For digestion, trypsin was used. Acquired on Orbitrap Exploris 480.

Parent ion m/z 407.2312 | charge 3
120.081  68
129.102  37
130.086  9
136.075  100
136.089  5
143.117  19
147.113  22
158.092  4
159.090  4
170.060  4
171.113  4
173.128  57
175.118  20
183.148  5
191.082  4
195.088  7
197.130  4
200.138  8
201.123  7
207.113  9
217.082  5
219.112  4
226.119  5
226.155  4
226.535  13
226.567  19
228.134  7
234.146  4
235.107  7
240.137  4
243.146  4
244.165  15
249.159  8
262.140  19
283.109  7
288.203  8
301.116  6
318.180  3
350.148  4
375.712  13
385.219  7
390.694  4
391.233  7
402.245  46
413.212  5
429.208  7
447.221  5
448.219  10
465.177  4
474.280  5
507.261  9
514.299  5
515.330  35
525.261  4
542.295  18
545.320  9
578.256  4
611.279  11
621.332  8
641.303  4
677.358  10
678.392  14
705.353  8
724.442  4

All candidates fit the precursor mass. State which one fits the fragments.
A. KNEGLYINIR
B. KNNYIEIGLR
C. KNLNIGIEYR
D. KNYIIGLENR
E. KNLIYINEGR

Option A: KNEGLYINIR. Looking at matched b and y ions, we get 9 for A, 3 for B, 3 for C, 2 for D and 2 for E.

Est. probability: 0.99
Annotated peaks: 136.075 imm(Y), 158.092 y1-NH3, 175.118 y1, 226.119 b2-NH3, 243.146 b2, 288.203 y2, 385.219 y3-NH3, 402.245 y3, 429.208 b4, 514.299 a5, 515.330 y4, 525.261 b5-NH3, 542.295 b5, 677.358 a6, 678.392 y5, 705.353 b6